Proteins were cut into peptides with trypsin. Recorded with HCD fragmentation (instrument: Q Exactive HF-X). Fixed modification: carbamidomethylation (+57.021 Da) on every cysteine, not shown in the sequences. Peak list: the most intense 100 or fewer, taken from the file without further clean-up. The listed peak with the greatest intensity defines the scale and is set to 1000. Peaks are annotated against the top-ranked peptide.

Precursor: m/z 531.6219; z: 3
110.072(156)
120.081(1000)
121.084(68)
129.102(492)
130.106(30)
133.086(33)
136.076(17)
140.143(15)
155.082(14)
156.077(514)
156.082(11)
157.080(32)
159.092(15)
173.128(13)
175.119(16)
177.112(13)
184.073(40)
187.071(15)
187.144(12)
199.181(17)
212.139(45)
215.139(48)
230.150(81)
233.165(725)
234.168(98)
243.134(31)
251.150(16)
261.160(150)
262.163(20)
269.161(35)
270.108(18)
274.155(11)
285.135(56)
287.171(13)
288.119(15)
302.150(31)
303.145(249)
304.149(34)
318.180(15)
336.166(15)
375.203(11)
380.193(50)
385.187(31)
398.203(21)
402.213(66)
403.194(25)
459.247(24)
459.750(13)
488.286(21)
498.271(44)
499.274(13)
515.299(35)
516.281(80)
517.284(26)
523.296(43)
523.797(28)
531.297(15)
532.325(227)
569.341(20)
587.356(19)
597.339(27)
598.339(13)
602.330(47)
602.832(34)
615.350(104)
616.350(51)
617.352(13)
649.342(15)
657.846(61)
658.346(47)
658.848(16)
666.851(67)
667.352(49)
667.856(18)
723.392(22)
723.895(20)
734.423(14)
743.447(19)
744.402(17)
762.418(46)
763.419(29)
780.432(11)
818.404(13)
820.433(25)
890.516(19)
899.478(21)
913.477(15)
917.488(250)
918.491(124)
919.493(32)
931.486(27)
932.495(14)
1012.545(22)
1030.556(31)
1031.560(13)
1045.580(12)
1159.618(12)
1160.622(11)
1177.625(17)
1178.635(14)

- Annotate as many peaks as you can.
  y1 +H = 156.077, y2 +F = 303.145, y3 +V = 402.213, y4 +L = 515.299, y7 +GFT = 820.433, y8 +P = 917.488, y8 2+ = 459.247, y9 +K = 1045.580, y9 2+ = 523.296, y11 2+ +GT = 602.330, y12 2+ +E = 666.851, y13 2+ +L = 723.392, b2 +FL = 261.160, y2-H2O = 285.135, y8-H2O = 899.478, y12-H2O 2+ = 657.846, a2 = 233.165, int PG = 155.082, int EG = 187.071, int TL-CO = 187.144, int TK-H2O = 212.139, int TL = 215.139, int TK = 230.150, int LE = 243.134, int GTK-H2O = 269.161, int EGT-H2O = 270.108, int GTK = 287.171, int EGT = 288.119, int PGF = 302.150, int PGFTL = 516.281, int PGFTLV = 615.350, immonium H = 110.072, immonium F = 120.081, immonium F 13C = 121.084, y1 13C = 157.080, a2 13C = 234.168, b2 13C = 262.163, y2 13C = 304.149, y8 2+ 13C = 459.750, int PGFTL 13C = 517.284, y9 2+ 13C = 523.797, y11 2+ 13C = 602.832, int PGFTLV 13C = 616.350, int PGFTLV 13C2 = 617.352, y12-H2O 2+ 13C = 658.346, y12-H2O 2+ 13C2 = 658.848, y12 2+ 13C = 667.352, y12 2+ 13C2 = 667.856, y13 2+ 13C = 723.895, y8 13C = 918.491, y8 13C2 = 919.493

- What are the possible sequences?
    FLEGTKPGFTLVFH [98%]

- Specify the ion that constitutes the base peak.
  The annotation at m/z 120.081 is immonium F, which stands for the immonium ion of phenylalanine.